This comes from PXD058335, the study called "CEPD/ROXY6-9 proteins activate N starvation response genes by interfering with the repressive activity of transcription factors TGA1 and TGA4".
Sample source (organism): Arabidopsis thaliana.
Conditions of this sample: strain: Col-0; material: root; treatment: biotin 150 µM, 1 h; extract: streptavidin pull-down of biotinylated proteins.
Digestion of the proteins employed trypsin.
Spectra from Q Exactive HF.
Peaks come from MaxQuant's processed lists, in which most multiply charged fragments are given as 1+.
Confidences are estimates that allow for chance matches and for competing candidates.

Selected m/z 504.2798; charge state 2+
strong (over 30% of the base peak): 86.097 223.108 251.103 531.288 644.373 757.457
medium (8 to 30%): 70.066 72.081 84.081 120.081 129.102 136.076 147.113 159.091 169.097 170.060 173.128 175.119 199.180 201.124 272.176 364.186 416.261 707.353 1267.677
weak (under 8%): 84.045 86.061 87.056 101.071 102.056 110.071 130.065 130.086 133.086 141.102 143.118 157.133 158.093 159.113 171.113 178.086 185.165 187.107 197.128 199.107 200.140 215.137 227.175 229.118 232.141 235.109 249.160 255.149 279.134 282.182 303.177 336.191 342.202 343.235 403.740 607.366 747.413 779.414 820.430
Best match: SYIIDIAGR
Reliability: high, 99%
Alternatives: none found
Modified residues: none | Chemical formula: C45H74N12O14 | Mass error: +0.3 ppm | Intensity explained: 63% | Cleavages seen: 7 of 8 | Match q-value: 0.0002 | Residues the ladder does not order: S1-Y2
Ions assigned: Imm-L/I at 86.097, Imm-Y at 136.076, y1-NH3+ at 158.093, y1+ at 175.119, int II-CO at 199.180, int ID-CO at 201.124, a2+ at 223.108, int II at 227.175, int ID at 229.118, y2+ at 232.141, b2+ at 251.103, y3+ at 303.177, a3+ at 336.191, int IID at 342.202, b3+ at 364.186, y4+ at 416.261, y5+ at 531.288, y6+ at 644.373, y7+ at 757.457